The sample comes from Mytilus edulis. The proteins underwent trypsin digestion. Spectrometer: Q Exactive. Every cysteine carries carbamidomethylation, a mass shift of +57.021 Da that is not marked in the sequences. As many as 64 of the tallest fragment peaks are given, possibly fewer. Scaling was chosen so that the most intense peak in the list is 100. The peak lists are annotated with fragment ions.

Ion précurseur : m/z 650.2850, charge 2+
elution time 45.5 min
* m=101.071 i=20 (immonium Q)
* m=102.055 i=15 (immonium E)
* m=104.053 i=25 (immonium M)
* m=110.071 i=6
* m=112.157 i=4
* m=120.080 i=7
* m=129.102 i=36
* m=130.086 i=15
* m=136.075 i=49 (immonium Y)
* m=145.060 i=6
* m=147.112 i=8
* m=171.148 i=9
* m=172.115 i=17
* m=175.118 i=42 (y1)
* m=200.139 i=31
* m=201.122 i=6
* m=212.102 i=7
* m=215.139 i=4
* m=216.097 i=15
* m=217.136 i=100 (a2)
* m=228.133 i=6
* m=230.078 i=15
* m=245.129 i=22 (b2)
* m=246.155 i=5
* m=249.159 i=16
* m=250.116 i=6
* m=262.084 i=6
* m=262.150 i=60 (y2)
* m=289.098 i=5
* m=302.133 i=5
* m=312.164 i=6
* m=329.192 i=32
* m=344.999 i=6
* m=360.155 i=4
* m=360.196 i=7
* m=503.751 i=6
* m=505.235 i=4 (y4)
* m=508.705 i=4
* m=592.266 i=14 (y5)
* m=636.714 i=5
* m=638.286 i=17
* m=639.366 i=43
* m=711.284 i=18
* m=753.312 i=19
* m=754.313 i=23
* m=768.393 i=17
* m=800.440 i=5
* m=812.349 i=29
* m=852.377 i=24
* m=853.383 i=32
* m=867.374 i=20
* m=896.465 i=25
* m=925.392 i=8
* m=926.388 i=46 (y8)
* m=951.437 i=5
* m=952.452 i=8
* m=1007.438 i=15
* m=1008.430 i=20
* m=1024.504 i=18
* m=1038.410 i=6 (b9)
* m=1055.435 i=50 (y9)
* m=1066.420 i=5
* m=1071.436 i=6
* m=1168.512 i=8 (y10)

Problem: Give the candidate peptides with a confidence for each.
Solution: MLEYNGSQDSR
Match confidence: 98%

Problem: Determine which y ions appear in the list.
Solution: y1, y2, y4, y5, y8, y9 and y10.

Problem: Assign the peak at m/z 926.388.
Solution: The peak at m/z 926.388 belongs to y8, i.e. the last 8 residues (YNGSQDSR), charge 1+.

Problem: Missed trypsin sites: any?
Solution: Missed cleavages: none.

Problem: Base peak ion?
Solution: You are looking at a2 at m/z 217.136, which corresponds to the first 2 residues (ML), charge 1+, minus CO.